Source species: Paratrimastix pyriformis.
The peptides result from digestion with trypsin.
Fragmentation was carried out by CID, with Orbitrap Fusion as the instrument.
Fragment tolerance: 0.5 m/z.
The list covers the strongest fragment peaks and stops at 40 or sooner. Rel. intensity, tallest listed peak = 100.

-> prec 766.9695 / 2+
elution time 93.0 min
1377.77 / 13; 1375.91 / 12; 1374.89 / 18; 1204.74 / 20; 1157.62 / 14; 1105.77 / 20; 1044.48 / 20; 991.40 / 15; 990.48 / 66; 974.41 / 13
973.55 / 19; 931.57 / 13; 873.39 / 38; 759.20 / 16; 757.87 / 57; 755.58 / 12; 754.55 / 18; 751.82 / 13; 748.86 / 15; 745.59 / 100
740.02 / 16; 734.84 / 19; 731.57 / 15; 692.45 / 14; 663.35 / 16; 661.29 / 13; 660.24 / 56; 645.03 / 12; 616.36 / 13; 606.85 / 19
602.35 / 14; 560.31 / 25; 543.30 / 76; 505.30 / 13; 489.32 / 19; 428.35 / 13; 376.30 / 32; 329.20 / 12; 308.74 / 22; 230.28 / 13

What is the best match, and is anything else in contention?
- [TMT6plex]-VVDGTTEIIK[TMT6plex]	99%

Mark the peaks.
b3 = 543.30 | y7 = 990.48 | p-H2O++ = 757.87 | y1 = 376.30 | y8 = 1105.77 | y9 = 1204.74 | b8 = 1044.48 | y7-NH3 = 973.55 | y2 = 489.32 | y7 iso1 = 991.40 | y4 = 731.57 | y3 = 602.35 | b9 = 1157.62 | b7 = 931.57 | y7-NH3 iso1 = 974.41 | b2 = 428.35 | b1 = 329.20

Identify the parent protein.
Cilia- and flagella-associated protein 46 (PAPYR_1250, A0ABQ8UUN6), residues 98 to 107.

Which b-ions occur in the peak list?
b1, b2, b3, b7, b8 and b9.

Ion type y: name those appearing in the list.
y1, y2, y3, y4, y7, y8 and y9.

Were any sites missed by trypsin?
None present.